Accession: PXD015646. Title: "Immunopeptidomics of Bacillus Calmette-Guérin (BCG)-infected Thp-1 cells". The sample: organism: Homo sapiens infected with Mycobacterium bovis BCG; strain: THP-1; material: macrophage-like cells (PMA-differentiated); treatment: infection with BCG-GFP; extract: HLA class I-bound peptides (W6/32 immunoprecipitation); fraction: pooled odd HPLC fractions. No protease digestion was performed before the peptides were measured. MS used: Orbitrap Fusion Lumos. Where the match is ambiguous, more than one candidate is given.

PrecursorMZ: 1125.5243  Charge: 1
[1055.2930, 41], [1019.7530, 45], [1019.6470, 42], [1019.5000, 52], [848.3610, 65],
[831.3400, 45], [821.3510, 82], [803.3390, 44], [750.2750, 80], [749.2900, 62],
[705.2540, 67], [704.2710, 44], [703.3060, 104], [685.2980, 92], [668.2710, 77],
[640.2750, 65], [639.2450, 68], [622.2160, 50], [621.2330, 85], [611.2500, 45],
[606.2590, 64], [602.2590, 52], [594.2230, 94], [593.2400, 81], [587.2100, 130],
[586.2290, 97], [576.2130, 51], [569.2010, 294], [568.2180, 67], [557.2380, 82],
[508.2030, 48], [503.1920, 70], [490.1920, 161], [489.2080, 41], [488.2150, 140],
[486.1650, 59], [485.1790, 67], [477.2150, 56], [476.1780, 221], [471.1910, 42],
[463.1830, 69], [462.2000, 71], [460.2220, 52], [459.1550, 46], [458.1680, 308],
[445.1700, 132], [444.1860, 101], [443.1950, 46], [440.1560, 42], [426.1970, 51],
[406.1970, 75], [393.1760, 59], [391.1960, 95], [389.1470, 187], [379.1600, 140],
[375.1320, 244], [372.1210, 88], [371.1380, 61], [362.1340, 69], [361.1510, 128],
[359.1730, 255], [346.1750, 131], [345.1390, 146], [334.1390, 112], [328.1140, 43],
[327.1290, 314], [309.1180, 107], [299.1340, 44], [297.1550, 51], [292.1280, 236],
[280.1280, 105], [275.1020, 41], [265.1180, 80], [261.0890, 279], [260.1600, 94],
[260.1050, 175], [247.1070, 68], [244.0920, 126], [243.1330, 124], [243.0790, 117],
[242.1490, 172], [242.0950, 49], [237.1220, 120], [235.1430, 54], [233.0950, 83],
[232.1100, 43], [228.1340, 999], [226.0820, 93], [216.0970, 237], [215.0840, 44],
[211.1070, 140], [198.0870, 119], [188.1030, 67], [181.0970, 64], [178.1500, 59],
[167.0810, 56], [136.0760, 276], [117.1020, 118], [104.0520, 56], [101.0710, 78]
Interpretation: VQMENTYQL 0.99
Precursor error: -0.2 ppm
Explained intensity: 38%
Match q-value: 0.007
From protein: Dynein light chain Tctex-type 5 (DYNLT5, Q8N7M0)
Neutral mass: 1124.517 Da
Assigned peaks: 260.16 -> y2+; 228.13 -> b2+; 359.17 -> b3+; 488.22 -> b4+; 602.26 -> b5+; 703.31 -> b6+; 242.15 -> y2-H2O+; 471.19 -> b4-NH3+; 685.30 -> b6-H2O+; 848.36 -> b7-H2O+; 460.22 -> a4+; 327.13 -> int ENT-H2O; 345.14 -> int ENT; 361.15 -> int NTY-H2O; 371.14 -> int QME-H2O; 375.13 -> int MEN; 379.16 -> int NTY; 389.15 -> int QME; 393.18 -> int TYQ; 476.18 -> int MENT; 503.19 -> int QMEN; 508.20 -> int ENTY; 101.07 -> immonium Q; 104.05 -> immonium M; 136.08 -> immonium Y